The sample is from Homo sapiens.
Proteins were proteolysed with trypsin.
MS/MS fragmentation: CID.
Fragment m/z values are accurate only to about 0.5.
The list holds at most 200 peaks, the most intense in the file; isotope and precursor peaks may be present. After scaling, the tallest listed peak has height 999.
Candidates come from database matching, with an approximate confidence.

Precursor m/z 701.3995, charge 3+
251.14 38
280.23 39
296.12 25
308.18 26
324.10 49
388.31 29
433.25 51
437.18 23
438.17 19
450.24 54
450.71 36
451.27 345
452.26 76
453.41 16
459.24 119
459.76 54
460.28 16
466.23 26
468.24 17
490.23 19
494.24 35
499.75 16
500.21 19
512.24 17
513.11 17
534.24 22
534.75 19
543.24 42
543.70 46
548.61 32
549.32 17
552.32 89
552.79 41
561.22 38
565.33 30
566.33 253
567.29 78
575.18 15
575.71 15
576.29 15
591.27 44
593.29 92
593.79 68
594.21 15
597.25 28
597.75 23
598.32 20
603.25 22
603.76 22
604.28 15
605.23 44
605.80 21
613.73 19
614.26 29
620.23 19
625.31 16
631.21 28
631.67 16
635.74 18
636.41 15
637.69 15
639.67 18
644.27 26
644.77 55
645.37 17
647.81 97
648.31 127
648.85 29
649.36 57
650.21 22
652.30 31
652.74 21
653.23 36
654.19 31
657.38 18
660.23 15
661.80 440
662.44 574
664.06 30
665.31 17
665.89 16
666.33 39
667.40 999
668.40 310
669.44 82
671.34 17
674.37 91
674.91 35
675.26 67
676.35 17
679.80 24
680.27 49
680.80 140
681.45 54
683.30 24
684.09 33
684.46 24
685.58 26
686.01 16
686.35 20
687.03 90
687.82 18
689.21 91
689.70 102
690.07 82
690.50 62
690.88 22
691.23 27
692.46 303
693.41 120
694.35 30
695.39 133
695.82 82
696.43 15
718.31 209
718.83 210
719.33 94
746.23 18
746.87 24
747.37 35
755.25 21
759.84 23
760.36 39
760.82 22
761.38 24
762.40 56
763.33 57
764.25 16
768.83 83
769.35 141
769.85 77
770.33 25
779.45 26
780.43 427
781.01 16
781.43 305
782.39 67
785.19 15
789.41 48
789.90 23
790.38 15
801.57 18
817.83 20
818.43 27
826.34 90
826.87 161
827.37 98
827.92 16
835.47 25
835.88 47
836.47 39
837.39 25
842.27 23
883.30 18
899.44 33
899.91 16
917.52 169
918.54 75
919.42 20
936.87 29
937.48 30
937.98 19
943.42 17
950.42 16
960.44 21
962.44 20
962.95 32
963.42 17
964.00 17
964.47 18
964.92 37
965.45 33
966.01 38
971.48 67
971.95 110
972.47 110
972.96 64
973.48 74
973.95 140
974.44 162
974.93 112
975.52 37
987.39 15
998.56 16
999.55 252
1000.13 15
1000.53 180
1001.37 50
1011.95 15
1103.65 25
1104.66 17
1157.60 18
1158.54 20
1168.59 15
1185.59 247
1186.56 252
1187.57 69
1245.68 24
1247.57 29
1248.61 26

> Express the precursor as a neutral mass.
Take the m/z, subtract 1.00728, multiply what remains by 3, and you get 2101.177 Da.

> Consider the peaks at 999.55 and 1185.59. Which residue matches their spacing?
The interval measures 186.04 and matches tryptophan (W), residue mass 186.08.

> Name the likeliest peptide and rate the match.
[TMTpro]-QGTTPPIWHLTDK[TMTpro]
Certainty: almost certain

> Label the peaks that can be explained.
451.27 y1
452.26 y1 13C
459.24 y5^2+
552.32 y6^2+
566.33 y2
567.29 y2 13C
591.27 b3
593.29 b8^2+
648.31 y8-H2O^2+
661.80 b9^2+
667.40 y3
668.40 y3 13C
674.37 b4-H2O
692.46 b4
693.41 b4 13C
695.39 precursor-H2O^3+
718.83 b10^2+
762.40 y4-H2O
769.35 b11^2+
780.43 y4
789.41 b5
826.34 b12^2+ or y12-H2O^2+
917.52 y5
918.54 y5 13C
999.55 b7
1103.65 y6
1104.66 y6 13C
1185.59 b8